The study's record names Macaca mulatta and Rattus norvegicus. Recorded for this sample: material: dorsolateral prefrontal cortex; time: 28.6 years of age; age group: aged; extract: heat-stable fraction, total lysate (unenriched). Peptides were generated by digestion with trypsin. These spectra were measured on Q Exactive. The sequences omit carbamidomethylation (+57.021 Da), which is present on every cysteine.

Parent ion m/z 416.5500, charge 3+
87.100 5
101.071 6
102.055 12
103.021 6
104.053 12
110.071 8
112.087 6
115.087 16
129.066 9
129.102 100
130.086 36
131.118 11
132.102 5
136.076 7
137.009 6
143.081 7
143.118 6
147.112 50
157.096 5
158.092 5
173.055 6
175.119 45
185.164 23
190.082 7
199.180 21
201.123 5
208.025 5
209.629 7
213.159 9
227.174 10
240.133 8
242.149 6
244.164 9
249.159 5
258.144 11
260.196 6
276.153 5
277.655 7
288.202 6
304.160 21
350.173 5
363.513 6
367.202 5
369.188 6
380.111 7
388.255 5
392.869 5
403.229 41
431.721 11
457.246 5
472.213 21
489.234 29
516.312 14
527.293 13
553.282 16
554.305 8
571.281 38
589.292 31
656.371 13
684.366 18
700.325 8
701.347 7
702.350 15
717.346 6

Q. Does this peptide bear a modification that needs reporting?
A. No modifications to list.

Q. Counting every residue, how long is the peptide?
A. Length: 11 residues.

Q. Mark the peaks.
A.
175.12: y1 +R
209.63: y3^2 +SR
367.20: y6^2 +VSE
431.72: y7^2 +E
489.23: y8^2 +D
553.28: y9^2 +K
369.19: y9^3
392.87: y10^3 +A
143.08: b2 +AA
701.35: b7
158.09: y1-17
115.09: a2
102.06: immonium E
112.09: immonium R-17

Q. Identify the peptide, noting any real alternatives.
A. AAKDEVSESRR, probability 0.99